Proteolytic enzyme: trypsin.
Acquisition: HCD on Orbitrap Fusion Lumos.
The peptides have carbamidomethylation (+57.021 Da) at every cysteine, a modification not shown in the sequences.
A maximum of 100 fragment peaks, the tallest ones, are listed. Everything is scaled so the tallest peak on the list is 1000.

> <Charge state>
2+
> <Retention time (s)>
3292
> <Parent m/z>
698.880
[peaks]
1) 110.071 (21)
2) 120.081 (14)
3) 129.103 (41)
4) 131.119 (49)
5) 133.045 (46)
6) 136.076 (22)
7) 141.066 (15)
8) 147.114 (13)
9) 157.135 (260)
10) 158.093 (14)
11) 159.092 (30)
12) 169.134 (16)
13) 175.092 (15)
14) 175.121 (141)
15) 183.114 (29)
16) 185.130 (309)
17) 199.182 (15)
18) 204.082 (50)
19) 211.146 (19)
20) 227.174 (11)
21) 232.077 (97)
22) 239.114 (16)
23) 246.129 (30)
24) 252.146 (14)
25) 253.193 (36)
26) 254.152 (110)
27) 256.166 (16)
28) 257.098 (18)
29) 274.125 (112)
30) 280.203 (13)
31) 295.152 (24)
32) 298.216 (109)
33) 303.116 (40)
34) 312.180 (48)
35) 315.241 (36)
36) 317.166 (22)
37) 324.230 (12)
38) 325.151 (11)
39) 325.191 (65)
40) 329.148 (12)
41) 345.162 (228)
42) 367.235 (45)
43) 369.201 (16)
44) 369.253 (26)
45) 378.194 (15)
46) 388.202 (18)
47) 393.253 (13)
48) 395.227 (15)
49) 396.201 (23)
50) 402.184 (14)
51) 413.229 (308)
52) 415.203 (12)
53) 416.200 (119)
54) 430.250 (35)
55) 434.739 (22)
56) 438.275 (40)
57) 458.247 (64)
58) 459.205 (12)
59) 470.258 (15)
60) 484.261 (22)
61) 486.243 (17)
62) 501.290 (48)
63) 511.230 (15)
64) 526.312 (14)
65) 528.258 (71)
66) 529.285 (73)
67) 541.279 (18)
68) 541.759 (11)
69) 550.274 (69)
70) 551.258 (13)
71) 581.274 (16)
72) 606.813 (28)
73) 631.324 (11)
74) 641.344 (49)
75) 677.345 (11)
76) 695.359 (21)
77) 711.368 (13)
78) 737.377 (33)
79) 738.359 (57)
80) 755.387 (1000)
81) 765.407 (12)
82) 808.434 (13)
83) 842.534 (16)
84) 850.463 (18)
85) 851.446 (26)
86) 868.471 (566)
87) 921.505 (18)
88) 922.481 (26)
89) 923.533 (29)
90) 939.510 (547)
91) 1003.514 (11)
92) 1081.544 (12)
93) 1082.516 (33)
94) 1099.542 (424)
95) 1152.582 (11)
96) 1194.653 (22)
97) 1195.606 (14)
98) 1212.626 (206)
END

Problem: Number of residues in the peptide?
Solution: A total of 13 residues.

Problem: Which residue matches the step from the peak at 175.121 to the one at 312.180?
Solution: The match is histidine (H): gap 137.059, residue mass 137.059.

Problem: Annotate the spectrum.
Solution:
- 175.12: y1
- 312.18: y2
- 413.23: y3
- 528.26: y4
- 641.34: y5
- 755.39: y7
- 378.19: y7 2+
- 868.47: y8
- 434.74: y8 2+
- 939.51: y9
- 470.26: y9 2+
- 1099.54: y10
- 550.27: y10 2+
- 1212.63: y11
- 606.81: y11 2+
- 185.13: b2
- 298.22: b3
- 458.25: b4
- 529.29: b5
- 158.09: y1-NH3
- 295.15: y2-NH3
- 396.20: y3-NH3
- 511.23: y4-NH3
- 737.38: y7-H2O
- 738.36: y7-NH3
- 850.46: y8-H2O
- 851.45: y8-NH3
- 921.51: y9-H2O
- 922.48: y9-NH3
- 1082.52: y10-NH3
- 541.76: y10-NH3 2+
- 1195.61: y11-NH3
- 280.20: b3-H2O
- 157.14: a2
- 430.25: a4
- 501.29: a5
- 204.08: internal-CA-CO
- 232.08: internal-CA
- 239.11: internal-TH
- 246.13: internal-LC-CO
- 274.13: internal-LC
- 345.16: internal-LCA
- 402.18: internal-CAIG
- 110.07: immonium H
- 133.05: immonium C(cam)

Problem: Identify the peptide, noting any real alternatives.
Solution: AILCAIGGLDTHR (prob. 0.99)

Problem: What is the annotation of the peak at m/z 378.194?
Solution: The identity of the m/z 378.194 peak is y7 2+: the last 7 residues (GGLDTHR), charge 2+.

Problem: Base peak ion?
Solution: m/z: 755.387 | Ion: y7 | Description: the last 7 residues (GGLDTHR), charge 1+

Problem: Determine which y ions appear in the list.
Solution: y1, y2, y3, y4, y5, y7, y8, y9, y10 and y11.

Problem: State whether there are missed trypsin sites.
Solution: It has none.